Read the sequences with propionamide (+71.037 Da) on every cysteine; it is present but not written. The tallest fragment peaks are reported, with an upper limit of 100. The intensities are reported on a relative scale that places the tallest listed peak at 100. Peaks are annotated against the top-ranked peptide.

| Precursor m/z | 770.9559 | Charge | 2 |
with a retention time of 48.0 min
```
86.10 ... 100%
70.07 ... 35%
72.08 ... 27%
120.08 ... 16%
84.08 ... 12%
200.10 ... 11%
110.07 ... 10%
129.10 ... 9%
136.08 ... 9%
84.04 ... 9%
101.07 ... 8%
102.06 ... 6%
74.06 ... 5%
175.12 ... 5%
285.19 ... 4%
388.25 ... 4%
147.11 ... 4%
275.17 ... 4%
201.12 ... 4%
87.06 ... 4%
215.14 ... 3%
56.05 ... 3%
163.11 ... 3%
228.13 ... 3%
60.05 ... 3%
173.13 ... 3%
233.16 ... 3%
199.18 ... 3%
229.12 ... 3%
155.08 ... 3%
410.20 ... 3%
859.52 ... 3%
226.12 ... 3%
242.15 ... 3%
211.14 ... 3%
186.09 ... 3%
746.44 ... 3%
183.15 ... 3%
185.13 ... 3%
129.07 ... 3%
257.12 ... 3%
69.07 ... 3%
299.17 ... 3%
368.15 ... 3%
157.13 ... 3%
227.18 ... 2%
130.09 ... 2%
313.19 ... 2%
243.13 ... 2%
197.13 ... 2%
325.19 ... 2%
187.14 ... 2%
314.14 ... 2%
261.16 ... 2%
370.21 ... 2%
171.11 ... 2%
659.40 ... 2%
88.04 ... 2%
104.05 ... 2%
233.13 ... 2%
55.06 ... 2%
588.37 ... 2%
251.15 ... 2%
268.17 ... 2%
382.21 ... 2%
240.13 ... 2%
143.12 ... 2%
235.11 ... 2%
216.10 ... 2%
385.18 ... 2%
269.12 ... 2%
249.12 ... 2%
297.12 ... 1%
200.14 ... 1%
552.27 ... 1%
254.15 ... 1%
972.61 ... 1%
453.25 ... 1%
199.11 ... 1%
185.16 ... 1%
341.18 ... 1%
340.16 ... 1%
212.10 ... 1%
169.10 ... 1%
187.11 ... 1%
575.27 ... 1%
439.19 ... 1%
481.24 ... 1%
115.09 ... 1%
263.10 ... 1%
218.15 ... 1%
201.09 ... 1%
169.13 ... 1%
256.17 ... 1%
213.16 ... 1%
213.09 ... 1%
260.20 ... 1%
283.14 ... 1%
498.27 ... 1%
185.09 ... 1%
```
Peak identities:
mz,ion
147.11,y1+
218.15,y2+
275.17,y3+
388.25,y4+
588.37,y6+
659.40,y7+
746.44,y8+
859.52,y9+
972.61,y10+
129.07,b2+
200.10,b3+
313.19,b4+
498.27,b6+
129.10,y1-H2O+
130.09,y1-NH3+
200.14,y2-H2O+
201.12,y2-NH3+
410.20,b5-NH3+
481.24,b6-NH3+
552.27,b7-NH3+
101.07,a2+
285.19,a4+
242.15,int GAI
256.17,int AAL
257.12,int NAA
299.17,int AIN
370.21,int AINA
60.05,Imm-S
84.08,Imm-K-NH3
86.10,Imm-L/I
87.06,Imm-N
Possible sequences:
1) AGAINAALLSASILGAK	0.99
Precursor mass error: -0.8 ppm | Intensity explained: 46% | Cleavages seen: 13 of 16 | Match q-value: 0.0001 | Precursor neutral mass: 1539.897 Da | Residues whose order the peaks leave open: A1-G2, N5-A6, S12-I13

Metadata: Proteins were cut into peptides with trypsin. Instrument: Q Exactive HF; fragmentation: HCD.